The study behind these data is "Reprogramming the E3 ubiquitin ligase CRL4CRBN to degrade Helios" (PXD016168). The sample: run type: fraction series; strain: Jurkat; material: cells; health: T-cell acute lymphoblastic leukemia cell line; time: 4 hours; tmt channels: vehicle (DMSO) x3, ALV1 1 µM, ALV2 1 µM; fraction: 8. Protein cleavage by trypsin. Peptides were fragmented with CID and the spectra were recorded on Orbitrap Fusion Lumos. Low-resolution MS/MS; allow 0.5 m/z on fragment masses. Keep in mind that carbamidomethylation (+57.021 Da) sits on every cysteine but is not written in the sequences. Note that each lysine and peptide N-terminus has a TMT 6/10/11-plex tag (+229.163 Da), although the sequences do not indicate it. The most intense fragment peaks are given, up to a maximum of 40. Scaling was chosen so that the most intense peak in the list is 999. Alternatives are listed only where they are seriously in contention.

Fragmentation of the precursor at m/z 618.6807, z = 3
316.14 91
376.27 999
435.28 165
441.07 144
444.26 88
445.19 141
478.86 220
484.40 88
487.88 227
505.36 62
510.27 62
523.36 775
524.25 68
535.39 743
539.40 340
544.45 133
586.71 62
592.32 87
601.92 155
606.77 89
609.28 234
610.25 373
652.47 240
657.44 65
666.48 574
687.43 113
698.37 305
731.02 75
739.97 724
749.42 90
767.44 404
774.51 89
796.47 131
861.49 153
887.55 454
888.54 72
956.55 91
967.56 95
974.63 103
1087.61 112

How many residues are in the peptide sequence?
It has 13 residues.

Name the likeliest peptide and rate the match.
{"LSAGESISLDEFK": "confident"}

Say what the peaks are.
{"376.27": "y1", "435.28": "b7-H2O++", "441.07": "y5++", "444.26": "b7++", "478.86": "b8-H2O++", "484.40": "y6++", "487.88": "b8++", "505.36": "y2-H2O", "523.36": "y2", "524.25": "y2 iso1", "535.39": "b9-H2O++", "544.45": "b9++", "601.92": "b10++", "652.47": "y3", "657.44": "b11-H2O++", "666.48": "b11++", "687.43": "b5", "731.02": "b12-H2O++", "739.97": "b12++", "749.42": "y4-H2O", "767.44": "y4", "774.51": "b6", "887.55": "b7", "888.54": "b7 iso1", "956.55": "b8-H2O", "967.56": "y6", "974.63": "b8", "1087.61": "b9"}

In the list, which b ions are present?
b5, b6, b7, b8, b9, b10, b11 and b12.

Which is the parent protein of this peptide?
Calcium uptake protein 2, mitochondrial (MICU2, Q8IYU8), residues 307 to 319.